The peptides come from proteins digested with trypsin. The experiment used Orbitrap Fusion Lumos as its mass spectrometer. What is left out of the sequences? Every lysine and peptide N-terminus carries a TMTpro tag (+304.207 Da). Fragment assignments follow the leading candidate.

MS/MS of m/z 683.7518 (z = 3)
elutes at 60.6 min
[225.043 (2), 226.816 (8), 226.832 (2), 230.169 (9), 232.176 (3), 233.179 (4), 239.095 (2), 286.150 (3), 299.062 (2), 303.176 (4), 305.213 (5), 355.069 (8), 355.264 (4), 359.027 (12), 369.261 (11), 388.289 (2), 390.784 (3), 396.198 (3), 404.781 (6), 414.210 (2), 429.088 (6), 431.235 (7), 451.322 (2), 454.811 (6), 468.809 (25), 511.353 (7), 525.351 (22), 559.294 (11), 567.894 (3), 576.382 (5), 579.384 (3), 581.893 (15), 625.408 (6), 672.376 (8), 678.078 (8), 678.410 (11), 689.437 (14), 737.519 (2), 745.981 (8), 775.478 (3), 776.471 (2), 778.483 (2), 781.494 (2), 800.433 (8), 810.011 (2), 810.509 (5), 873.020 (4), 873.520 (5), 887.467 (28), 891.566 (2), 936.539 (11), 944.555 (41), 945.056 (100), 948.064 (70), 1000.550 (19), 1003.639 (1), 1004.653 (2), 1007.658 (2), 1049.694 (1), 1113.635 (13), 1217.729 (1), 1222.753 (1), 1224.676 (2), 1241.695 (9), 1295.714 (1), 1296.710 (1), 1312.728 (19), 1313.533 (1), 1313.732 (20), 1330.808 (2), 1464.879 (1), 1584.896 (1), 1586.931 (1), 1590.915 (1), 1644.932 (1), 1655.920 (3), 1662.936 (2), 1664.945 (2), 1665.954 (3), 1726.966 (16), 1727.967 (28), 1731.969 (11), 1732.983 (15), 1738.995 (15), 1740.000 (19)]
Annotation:
887.467  y7
468.809  b3 2+
525.351  b4 2+
1313.732  y11 isotope
1312.728  y11
1000.550  y8
581.893  b5 2+
689.437  b7 2+
1113.635  y9
678.410  precursor-NH3 3+ isotope
559.294  y4
369.261  b1 2+
1241.695  y10
672.376  y5
800.433  y6
678.078  precursor-NH3 3+
745.981  b8 2+
431.235  y3
625.408  b6 2+
404.781  b2 2+
305.213  intact tag
303.176  y2
286.150  y2-NH3
1224.676  y10-NH3
414.210  y3-NH3
810.011  b9 2+
737.519  b1
1296.710  y11-NH3 isotope
1295.714  y11-NH3
1049.694  b4
Candidates, best first: {"KAQLLSQIQQQR": 0.99}
Modifications: only the fixed ones; Theoretical neutral mass: 2048.2352 Da; Precursor mass error: -0.8 ppm; Bonds covered: 10 of 11; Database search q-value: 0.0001; Precursor neutral mass: 2048.234 Da